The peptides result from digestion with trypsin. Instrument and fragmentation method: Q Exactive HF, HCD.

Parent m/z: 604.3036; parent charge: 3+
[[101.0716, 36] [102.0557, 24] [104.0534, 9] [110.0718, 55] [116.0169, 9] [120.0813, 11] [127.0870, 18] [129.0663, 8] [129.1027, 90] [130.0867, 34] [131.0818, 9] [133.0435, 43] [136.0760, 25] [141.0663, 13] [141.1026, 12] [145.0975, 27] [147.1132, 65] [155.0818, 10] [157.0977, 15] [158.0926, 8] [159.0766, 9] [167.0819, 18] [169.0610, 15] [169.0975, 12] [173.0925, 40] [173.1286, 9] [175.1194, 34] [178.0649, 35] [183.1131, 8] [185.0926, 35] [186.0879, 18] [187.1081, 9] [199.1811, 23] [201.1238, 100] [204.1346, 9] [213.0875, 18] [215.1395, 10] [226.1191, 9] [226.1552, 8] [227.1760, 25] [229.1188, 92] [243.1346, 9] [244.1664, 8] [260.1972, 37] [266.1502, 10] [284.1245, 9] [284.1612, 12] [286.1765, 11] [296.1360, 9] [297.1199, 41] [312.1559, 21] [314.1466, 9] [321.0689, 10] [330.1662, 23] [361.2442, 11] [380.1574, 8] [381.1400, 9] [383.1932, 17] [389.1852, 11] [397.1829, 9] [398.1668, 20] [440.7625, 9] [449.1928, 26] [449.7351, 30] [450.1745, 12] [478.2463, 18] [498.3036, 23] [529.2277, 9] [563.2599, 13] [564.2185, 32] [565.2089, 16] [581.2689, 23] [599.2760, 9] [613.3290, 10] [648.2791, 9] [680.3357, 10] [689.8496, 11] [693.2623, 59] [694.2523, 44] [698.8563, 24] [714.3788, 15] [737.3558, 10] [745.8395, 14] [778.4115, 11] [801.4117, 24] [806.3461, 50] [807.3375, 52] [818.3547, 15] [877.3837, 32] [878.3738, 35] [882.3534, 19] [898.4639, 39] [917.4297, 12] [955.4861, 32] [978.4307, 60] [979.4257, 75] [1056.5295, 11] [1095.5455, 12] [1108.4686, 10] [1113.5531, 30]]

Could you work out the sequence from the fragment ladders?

The precursor appears at m/z 604.3036 with charge 3+; its neutral mass is 1809.889 Da.

Here is the y series, read from the C-terminus and starting from water plus a proton (19.018):
y1 147.1132: +128.0954 = K
y2 260.1972: +113.0840 = L/I
y3 361.2442: +101.0470 = T
y4 498.3036: +137.0594 = H
y5 613.3290: +115.0254 = D
y6 714.3788: +101.0498 = T
y7 801.4117: +87.0329 = S
y8 898.4639: +97.0522 = P
y9 955.4861: +57.0222 = G
y10 1056.5295: +101.0434 = T
y11 1113.5531: +57.0236 = G
Final y -> MH+: 697.34 = a gap (residues unknown)

Here is the b series, read from the N-terminus and starting from a proton (1.007):
b2 186.0879: +185.0806 = a gap consistent with A + N, or G + Q
b3 314.1466: +128.0587 = Q
b 599.2760: +285.1294 = a gap consistent with E + R, or V + W

Joining the ladders at b 599.2760 and y 1113.5531: 99.07 = V

Putting the steps together: [185.0806]Q[285.1294]VGTGPSTDHTLK. This is not a full sequence. Read L as L or I.

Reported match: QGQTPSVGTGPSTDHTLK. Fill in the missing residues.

QG weighs 185.080, for the gap of 185.0806.
TPS weighs 285.132, for the gap of 285.1294.
Its calculated mass is 1809.886 Da, and the precursor gives 1809.889.

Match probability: 0.99
Interpreted peaks: 101.0716 a1; 110.0718 Imm-H; 129.1027 y1-H2O; 130.0867 y1-NH3; 147.1132 y1; 158.0926 a2; 169.0610 b2-NH3; 186.0879 b2; 260.1972 y2; 266.1502 PSV-H2O internal; 284.1612 PSV internal; 296.1360 b3-H2O; 297.1199 b3-NH3; 314.1466 b3; 361.2442 y3; 397.1829 b4-H2O; 398.1668 b4-NH3; 449.7351 y8(2+); 478.2463 y9(2+); 498.3036 y4; 581.2689 b6-H2O; 599.2760 b6; 613.3290 y5; 680.3357 b7-H2O; 689.8496 y14-H2O(2+); 698.8563 y14(2+); 714.3788 y6; 737.3558 b8-H2O; 801.4117 y7; 898.4639 y8; 955.4861 y9; 1056.5295 y10; 1095.5455 y11-H2O; 1113.5531 y11
Likely co-fragmented peptide: VETALEDC[Carbamidomethyl]NR [z=2] - 175.1194 y1; 229.1188 b2; 330.1662 b3; 449.1928 y3; 564.2185 y4; 693.2623 y5; 806.3461 y6; 877.3837 y7; 978.4307 y8